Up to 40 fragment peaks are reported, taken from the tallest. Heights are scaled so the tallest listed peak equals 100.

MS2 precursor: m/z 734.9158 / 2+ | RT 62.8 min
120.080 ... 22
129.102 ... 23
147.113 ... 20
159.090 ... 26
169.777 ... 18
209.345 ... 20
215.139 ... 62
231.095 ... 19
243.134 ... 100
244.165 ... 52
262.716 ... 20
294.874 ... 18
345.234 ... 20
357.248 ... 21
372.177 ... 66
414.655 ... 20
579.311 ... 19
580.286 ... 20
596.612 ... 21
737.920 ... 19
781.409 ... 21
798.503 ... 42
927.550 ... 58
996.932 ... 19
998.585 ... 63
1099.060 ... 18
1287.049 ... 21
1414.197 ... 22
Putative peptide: LEEVAEGAVTILPK (confident, 99%)
Modified residues: none | Chemical formula: C66H113N15O22 | Calculated mass: 1467.8185 Da | Precursor mass error: -1.0 ppm | Bond coverage: 8 of 13 | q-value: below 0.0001 | Taxon: Mus musculus | Precursor neutral mass: 1467.817 Da | Order not fixed by the main ion series: L1-E2, G7-I11
Marked peaks:
147.113 → y1
244.165 → y2
357.248 → y3
798.503 → y8
927.550 → y9
998.585 → y10
243.134 → b2
372.177 → b3
129.102 → y1-H2O
215.139 → a2

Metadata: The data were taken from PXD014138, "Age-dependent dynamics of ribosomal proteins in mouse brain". Source species: Mus musculus. Recorded for this sample: strain: CD-1 IGS. Protease: trypsin. Note that the instrument was Orbitrap Fusion.